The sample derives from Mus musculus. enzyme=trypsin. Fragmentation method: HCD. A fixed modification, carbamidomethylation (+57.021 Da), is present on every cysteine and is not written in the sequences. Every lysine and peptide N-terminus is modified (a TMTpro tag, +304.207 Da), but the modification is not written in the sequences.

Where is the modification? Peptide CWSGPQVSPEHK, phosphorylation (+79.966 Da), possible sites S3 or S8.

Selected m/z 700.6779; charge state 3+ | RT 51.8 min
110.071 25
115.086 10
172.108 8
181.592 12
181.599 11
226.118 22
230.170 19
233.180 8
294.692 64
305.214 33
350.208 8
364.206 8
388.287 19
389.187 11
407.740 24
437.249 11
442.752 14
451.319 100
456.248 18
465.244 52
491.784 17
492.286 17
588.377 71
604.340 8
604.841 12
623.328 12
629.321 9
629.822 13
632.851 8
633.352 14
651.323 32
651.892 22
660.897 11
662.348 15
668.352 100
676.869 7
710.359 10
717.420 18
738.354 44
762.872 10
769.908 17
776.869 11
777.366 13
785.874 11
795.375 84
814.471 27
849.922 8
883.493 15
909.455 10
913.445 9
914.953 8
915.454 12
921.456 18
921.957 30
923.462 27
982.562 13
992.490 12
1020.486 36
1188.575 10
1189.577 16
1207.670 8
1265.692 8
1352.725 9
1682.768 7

Modification site S8, peptide CWSGPQVS(+79.97)PEHK. Compatible with b3 at 738.354, b4 at 795.375 and b6 at 1020.486: S8. Not compatible: S3.

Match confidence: confident, 99%
Assignments: 110.07 imm. H, 226.12 internal-PQ, 294.69 y2^2+, 305.21 tag ion, 350.21 y3-18^2+, 407.74 y4^2+, 437.25 a1, 451.32 y1, 465.24 b1, 491.78 y6-98^2+, 492.29 y6-98^2+ iso1, 588.38 y2, 604.34 y8-98^2+, 623.33 a2, 632.85 y9-98^2+, 651.32 b2, 710.36 a3, 717.42 y3, 738.35 b3, 777.37 b4-18, 795.38 b4, 814.47 y4, 883.49 y5-98, 982.56 y6-98, 992.49 a6, 1020.49 b6, 1188.58 b8-98, 1207.67 y8-98